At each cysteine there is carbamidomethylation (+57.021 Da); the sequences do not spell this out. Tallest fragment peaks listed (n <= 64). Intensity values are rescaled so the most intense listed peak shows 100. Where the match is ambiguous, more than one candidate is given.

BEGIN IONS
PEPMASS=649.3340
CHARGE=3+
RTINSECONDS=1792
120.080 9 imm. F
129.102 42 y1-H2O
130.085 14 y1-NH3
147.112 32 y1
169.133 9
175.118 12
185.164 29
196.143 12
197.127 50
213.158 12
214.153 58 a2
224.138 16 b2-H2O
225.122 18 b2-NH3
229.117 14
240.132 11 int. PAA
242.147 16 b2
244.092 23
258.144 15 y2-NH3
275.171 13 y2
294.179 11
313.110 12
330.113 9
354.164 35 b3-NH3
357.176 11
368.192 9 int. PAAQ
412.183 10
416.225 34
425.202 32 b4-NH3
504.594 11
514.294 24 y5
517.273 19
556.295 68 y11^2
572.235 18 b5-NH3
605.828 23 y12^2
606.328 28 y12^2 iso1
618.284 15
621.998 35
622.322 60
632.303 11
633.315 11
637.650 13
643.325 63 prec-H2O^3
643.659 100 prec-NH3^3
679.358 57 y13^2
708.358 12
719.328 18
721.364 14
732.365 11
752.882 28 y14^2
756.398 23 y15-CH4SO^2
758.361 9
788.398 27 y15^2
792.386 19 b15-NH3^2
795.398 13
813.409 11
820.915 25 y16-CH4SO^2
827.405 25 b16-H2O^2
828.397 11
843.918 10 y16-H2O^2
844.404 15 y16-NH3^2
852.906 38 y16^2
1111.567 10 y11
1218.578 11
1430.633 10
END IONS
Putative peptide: QLEAM[+15.9949]FVSDRPAAPAAQK
ID confidence: almost certain
Runners-up: none found
Modified residues: oxidation on M5
Elemental formula: C84H136N24O27S
Backbone bonds with an ion: 9 of 17
From protein: Piwi domain-containing protein (ppw-1, Q86NJ8)
Order not shown by the fragments: Q1-L2, S8-A13, P14-A16

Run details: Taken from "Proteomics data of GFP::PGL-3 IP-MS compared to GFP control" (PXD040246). Species of origin: Caenorhabditis elegans. The protease used was trypsin. Acquisition details: instrument Orbitrap Exploris 480, fragmentation HCD.